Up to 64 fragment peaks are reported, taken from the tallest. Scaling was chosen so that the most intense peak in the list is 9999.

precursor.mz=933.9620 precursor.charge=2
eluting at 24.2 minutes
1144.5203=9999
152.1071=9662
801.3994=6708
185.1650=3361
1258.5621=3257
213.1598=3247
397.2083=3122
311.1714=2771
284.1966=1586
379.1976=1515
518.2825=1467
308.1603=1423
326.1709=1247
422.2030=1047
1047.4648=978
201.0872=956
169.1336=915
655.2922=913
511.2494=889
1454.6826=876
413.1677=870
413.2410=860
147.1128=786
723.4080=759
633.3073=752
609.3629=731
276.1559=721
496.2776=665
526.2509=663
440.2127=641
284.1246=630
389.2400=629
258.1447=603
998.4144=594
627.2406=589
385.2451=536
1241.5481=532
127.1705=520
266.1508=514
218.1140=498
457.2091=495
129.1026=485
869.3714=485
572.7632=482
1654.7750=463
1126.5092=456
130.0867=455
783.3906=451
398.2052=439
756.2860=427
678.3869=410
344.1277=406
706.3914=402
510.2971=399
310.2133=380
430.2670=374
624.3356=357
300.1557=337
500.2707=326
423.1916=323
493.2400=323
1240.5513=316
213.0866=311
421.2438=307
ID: LVAEK[+68.0262]NPDMPADELEK [99%]
Elemental formula: C81H131N19O29S; Monoisotopic mass: 1865.9081 Da; Precursor mass error: +0.7 ppm; Explained intensity: 77%; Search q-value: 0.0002; Organism: Escherichia coli; Observed mass: 1865.909 Da; Order not fixed by the main ion series: L1-V2, D8-M9, P10-A11
Assigned peaks:
1144.5203=9999 (y10)
152.1071=9662 (unknown)
801.3994=6708 (y7)
185.1650=3361 (a2)
1258.5621=3257 (y11)
213.1598=3247 (b2)
397.2083=3122 (int AEK[+68.0262])
311.1714=2771 (int K[+68.0262]N)
284.1966=1586 (b3)
379.1976=1515 (int AEK[+68.0262]-H2O)
518.2825=1467 (y4)
308.1603=1423 (int EK[+68.0262]-H2O)
326.1709=1247 (int EK[+68.0262])
422.2030=1047 (int EK[+68.0262]N-H2O)
1047.4648=978 (y9)
201.0872=956 (int AE)
169.1336=915 (unknown)
655.2922=913 (int PADELE)
511.2494=889 (int AEK[+68.0262]N)
1454.6826=876 (y12)
413.1677=870 (int PADE)
413.2410=860 (b4)
147.1128=786 (y1)
723.4080=759 (b6)
633.3073=752 (y5)
609.3629=731 (b5)
276.1559=721 (y2)
496.2776=665 (int VAEK[+68.0262])
526.2509=663 (int PADEL)
440.2127=641 (int EK[+68.0262]N)
284.1246=630 (int PAD)
389.2400=629 (y3)
258.1447=603 (y2-H2O)
998.4144=594 (unknown)
627.2406=589 (int PDMPAD)
385.2451=536 (a4)
1241.5481=532 (unknown)
127.1705=520 (unknown)
266.1508=514 (unknown)
218.1140=498 (unknown)
457.2091=495 (unknown)
129.1026=485 (y1-H2O)
869.3714=485 (unknown)
572.7632=482 (y10²⁺)
1654.7750=463 (y14)
1126.5092=456 (y10-H2O)
130.0867=455 (y1-NH3)
783.3906=451 (y7-H2O)
398.2052=439 (unknown)
756.2860=427 (unknown)
678.3869=410 (unknown)
344.1277=406 (int PDM)
706.3914=402 (unknown)
510.2971=399 (unknown)
310.2133=380 (unknown)
430.2670=374 (unknown)
624.3356=357 (unknown)
300.1557=337 (int VAE)
500.2707=326 (y4-H2O)
423.1916=323 (unknown)
493.2400=323 (unknown)
1240.5513=316 (y11-H2O)
213.0866=311 (int PD)
421.2438=307 (unknown)

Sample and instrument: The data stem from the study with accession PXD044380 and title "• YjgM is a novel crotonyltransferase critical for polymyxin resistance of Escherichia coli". Derived from Escherichia coli. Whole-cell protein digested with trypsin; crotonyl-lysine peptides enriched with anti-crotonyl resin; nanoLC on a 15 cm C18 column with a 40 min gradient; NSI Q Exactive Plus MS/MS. Conditions of this sample: material: whole-cell protein; genotype: wild type; extract: crotonyl-lysine peptide enrichment. Proteins were digested with trypsin. The fragments were produced by HCD.